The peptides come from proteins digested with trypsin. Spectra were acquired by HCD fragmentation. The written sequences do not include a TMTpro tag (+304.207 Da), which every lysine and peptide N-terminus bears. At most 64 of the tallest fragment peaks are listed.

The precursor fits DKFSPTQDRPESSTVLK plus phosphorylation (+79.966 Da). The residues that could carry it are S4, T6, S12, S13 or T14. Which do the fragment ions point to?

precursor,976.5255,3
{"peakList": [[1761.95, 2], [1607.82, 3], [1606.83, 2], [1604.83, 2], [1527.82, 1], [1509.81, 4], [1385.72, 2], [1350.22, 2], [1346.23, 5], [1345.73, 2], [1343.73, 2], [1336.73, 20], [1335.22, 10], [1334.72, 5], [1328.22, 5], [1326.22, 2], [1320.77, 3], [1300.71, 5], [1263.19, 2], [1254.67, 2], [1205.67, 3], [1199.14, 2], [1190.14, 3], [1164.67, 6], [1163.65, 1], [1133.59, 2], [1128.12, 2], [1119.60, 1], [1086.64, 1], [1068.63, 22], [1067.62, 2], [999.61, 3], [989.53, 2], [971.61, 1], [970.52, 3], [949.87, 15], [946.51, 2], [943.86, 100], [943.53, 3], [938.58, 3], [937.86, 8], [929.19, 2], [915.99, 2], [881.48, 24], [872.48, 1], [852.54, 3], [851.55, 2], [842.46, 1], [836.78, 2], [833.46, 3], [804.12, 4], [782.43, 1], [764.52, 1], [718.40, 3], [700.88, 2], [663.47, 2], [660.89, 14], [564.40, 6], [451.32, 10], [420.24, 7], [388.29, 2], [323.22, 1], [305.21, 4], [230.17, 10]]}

The modified site is S4, giving DKFS(+79.97)PTQDRPESSTVLK. The site that agrees with y13^2 at 881.48 and y13 at 1761.95 is S4 and not T6. The ion evidence from y9^2 at 660.89, y13^2 at 881.48 and y8 at 1164.67 matches a modified S4 and not a modification on S12. The site that agrees with y9^2 at 660.89, y13^2 at 881.48 and y8 at 1164.67 is S4 and not S13.

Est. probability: 95%
Assignments:
451.32  y1
564.40  y2
663.47  y3
764.52  y4
851.55  y5
938.58  y6
1067.62  y7
1164.67  y8
1320.77  y9
660.89  y9^2
718.40  y10^2
782.43  y11^2
1761.95  y13
881.48  y13^2
1254.67  y16^2
836.78  y16^3
420.24  b1
852.54  b2
999.61  b3
872.48  y13-H2O^2
915.99  y14-H3PO4^2
989.53  y15-H3PO4^2
1205.67  y16-H3PO4^2
1068.63  b4-H3PO4
1509.81  b8-H3PO4
833.46  b9-H3PO4^2
946.51  b11-H3PO4^2
1133.59  b15-H3PO4^2
1190.14  b16-H3PO4^2
971.61  a3
943.86  p-H3PO4^3
970.52  p-H2O^3
305.21  cleaved tag